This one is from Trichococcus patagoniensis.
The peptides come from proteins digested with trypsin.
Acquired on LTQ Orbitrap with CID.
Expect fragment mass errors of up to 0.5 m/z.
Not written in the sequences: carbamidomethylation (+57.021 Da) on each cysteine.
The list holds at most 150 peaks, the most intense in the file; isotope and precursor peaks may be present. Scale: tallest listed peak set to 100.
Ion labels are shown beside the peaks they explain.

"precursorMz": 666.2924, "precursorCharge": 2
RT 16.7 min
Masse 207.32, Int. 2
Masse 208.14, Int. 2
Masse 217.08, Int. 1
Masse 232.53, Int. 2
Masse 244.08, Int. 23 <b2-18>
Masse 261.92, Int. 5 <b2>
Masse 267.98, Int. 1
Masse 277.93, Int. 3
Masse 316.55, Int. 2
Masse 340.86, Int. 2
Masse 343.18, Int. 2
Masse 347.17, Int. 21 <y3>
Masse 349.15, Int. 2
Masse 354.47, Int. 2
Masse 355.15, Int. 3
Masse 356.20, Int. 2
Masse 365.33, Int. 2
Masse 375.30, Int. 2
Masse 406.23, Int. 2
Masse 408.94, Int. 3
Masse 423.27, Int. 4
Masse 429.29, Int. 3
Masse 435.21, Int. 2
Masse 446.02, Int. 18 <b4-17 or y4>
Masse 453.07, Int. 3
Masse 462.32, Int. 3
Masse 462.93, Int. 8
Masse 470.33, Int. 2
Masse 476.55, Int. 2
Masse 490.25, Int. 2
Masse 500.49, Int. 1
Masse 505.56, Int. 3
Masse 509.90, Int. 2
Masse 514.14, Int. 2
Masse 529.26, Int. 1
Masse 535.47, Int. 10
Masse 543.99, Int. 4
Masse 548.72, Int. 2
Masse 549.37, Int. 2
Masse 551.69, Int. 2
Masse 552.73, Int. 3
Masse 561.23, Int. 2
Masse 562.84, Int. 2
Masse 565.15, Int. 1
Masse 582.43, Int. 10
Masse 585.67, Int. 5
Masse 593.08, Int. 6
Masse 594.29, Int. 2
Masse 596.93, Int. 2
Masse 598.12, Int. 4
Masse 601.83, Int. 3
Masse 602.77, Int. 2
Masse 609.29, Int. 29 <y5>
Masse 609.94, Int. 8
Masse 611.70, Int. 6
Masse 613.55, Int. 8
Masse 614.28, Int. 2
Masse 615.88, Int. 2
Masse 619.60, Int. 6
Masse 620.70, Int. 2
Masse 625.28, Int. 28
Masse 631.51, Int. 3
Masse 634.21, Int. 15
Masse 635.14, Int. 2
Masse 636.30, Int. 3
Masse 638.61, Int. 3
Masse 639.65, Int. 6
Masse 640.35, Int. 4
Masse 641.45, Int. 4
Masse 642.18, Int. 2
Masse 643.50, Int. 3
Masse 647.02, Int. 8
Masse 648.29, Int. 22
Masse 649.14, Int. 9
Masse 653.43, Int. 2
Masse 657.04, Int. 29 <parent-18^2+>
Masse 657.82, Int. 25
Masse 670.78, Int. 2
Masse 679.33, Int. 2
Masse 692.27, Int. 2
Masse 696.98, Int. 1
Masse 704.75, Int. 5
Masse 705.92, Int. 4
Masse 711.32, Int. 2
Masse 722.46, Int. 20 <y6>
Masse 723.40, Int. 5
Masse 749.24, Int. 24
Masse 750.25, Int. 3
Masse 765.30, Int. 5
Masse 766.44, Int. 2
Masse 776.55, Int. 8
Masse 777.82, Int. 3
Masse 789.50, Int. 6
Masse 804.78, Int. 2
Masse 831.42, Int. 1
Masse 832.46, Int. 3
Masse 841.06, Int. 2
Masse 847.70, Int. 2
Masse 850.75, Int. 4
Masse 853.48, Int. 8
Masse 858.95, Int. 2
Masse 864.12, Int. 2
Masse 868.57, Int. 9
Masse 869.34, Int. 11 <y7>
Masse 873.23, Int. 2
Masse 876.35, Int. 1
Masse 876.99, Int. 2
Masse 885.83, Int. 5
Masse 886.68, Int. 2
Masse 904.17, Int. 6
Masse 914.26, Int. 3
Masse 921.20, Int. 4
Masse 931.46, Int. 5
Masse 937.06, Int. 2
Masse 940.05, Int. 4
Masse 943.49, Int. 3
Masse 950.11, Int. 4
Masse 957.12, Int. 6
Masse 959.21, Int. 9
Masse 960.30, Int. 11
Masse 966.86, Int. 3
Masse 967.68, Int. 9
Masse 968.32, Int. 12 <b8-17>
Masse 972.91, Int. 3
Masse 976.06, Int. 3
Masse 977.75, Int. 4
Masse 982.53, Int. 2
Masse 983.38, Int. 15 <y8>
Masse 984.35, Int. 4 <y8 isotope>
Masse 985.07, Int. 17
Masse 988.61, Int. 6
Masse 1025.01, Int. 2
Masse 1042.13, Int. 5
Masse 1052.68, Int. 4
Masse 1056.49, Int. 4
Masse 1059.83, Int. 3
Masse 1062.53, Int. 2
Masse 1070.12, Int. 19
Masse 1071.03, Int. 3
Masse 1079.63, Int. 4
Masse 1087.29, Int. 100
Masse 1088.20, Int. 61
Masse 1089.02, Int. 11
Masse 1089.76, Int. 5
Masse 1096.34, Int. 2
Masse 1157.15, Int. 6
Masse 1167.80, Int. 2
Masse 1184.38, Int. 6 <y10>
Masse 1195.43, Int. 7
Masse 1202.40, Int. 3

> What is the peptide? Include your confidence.
M(ox)NSNM(ox)IYVGDR, probability 99%

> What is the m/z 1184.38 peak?
Ion: y10. m/z: 1184.38. Corresponds to the last 10 residues (NSNMIYVGDR), charge 1+.

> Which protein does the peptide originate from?
Peptidoglycan hydrolase (C8U37_109147, A0A2T5IKN3), residues 328 to 338.